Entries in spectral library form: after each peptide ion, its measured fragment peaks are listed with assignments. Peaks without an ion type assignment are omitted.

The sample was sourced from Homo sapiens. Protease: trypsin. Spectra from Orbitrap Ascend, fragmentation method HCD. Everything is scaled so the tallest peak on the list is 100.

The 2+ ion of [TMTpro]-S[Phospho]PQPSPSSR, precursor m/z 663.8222
614.833, int 100 parent-H3PO4(2+)
855.430, int 33 y8
630.319, int 12 y6
599.347, int 5 b3-H3PO4
446.234, int 4 y4
429.208, int 3 y4-NH3
783.431, int 3 b5-H3PO4
175.118, int 3 y1
697.325, int 3 b3
613.293, int 3 y6-NH3
978.463, int 2 b6
837.418, int 2 y8-H2O
612.310, int 1 y6-H2O
305.214, int 1 whole tag
472.213, int 1 b1
758.378, int 1 y7
How sure: very high

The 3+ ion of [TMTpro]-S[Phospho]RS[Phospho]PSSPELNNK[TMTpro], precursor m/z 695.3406
662.681, int 100 parent-H3PO4(3+)
1018.584, int 44 y6
892.364, int 40 b4
679.405, int 30 y3
451.319, int 20 y1
349.171, int 18 b3-H3PO4(2+)
565.363, int 16 y2
597.777, int 15 b8-H3PO4(2+)
792.488, int 14 y4
1289.706, int 13 y9
645.354, int 12 y9(2+)
305.214, int 11 whole tag
509.796, int 11 y6(2+)
265.672, int 8 b2-H3PO4(2+)
How sure: high

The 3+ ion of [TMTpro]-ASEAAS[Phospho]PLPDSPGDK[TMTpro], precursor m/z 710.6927
720.421, int 100 y4
803.421, int 79 b6-H3PO4
1013.557, int 60 b8-H3PO4
300.118, int 48 internal-PDS
1019.532, int 47 y7
360.714, int 46 y4(2+)
663.364, int 45 b4
510.270, int 39 y7(2+)
213.087, int 36 internal-PD
451.320, int 36 y1
623.368, int 35 y3
807.453, int 30 y5
592.326, int 27 b3
900.474, int 26 b7-H3PO4
404.230, int 25 y5(2+)
1111.533, int 20 b8
734.401, int 17 b5
185.092, int 13 internal-SP
922.478, int 13 y6
566.348, int 13 y2
395.225, int 12 y5-H2O(2+)
1083.540, int 12 a8
501.265, int 11 y7-H2O(2+)
167.081, int 10 internal-SP-H2O
282.108, int 9 internal-PDS-H2O
376.251, int 9 b1
272.123, int 7 internal-EAA
157.097, int 6 internal-SP-CO
How sure: very high